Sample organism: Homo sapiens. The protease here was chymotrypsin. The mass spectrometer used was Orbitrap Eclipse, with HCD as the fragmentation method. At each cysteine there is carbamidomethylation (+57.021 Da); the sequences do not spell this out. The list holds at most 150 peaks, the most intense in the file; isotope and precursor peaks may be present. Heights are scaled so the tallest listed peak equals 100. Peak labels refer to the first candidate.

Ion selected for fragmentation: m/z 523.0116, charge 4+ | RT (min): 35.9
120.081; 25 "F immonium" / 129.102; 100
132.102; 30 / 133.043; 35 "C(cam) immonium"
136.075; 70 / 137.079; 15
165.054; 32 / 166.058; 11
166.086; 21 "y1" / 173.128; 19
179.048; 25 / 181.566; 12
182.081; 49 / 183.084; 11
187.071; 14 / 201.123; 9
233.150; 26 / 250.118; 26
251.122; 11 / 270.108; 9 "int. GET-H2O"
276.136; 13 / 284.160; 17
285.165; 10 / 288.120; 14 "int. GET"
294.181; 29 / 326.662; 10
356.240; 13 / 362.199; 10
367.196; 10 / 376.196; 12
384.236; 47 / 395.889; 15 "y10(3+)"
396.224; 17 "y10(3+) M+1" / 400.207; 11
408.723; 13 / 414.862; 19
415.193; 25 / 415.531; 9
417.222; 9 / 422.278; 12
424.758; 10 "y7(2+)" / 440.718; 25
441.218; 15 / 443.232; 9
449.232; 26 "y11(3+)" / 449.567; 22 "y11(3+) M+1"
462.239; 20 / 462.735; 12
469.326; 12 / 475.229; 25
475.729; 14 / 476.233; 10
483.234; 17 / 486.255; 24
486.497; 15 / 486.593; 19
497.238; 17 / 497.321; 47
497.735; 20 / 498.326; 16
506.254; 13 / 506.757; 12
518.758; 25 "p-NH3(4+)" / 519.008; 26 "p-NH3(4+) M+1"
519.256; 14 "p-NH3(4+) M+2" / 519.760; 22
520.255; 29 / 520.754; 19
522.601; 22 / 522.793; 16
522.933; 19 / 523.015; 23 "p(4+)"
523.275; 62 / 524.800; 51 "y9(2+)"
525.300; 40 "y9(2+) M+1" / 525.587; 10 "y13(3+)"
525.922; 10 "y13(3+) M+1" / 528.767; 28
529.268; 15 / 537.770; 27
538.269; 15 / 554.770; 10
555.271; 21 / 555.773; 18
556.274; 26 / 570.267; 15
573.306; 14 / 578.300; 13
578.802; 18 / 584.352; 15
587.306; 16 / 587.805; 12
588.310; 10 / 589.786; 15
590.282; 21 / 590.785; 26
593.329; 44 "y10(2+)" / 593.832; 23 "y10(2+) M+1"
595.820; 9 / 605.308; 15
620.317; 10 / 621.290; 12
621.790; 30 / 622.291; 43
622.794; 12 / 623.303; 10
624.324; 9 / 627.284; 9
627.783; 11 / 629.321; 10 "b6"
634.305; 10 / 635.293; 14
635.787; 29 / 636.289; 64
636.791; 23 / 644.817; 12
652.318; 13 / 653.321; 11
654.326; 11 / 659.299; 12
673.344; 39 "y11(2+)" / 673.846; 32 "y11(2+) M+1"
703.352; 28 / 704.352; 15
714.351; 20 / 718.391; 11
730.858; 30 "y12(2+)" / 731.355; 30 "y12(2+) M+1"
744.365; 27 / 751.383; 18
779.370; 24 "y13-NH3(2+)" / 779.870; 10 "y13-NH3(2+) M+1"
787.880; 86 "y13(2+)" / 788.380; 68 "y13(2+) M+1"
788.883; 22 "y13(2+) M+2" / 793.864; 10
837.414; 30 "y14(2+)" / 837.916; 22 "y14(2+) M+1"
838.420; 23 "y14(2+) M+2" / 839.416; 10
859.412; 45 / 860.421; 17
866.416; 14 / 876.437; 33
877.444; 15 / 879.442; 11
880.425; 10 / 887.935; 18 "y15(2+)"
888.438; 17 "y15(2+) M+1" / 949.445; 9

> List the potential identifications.
1) KGETVNDCHAEIISRRGF (secure, 99%)

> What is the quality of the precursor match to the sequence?
The calculated m/z is 523.0115, so the error is +0.1 ppm.

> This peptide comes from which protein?
Double-stranded RNA-specific adenosine deaminase (ADAR, P55265), residues 902 to 919.

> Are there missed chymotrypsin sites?
None present.